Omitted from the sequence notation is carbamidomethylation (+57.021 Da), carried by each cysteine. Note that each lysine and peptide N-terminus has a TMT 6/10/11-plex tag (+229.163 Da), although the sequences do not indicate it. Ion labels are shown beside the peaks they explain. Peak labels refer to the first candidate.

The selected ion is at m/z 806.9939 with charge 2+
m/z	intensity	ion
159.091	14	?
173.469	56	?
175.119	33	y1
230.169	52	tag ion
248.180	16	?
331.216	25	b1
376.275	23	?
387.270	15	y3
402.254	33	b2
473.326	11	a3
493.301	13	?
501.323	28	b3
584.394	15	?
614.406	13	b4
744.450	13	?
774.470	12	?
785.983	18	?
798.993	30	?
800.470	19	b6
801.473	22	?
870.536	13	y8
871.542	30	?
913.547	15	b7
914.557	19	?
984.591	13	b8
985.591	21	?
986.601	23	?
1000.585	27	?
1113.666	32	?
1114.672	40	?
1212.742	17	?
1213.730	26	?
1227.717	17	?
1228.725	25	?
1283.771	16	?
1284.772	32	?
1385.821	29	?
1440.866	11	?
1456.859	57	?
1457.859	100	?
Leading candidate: TAVIEGLALEIVR
Probability correct: 99%
Mods: only the fixed ones; Precursor mass error: -1.9 ppm; Species: Chaetomium thermophilum

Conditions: Derived from Thermochaetoides thermophila. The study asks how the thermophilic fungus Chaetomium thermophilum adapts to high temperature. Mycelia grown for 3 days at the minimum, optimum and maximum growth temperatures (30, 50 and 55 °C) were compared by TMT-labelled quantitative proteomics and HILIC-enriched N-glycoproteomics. Recorded for this sample: strain: CGMCC 3.17990; material: mycelium; medium: CCM medium; time: 3 days growth; temperature: 30, 50 and 55 °C mixed in one TMT set; fraction: 13. Protease for the digest: trypsin. Recorded with HCD fragmentation (instrument: Q Exactive Plus).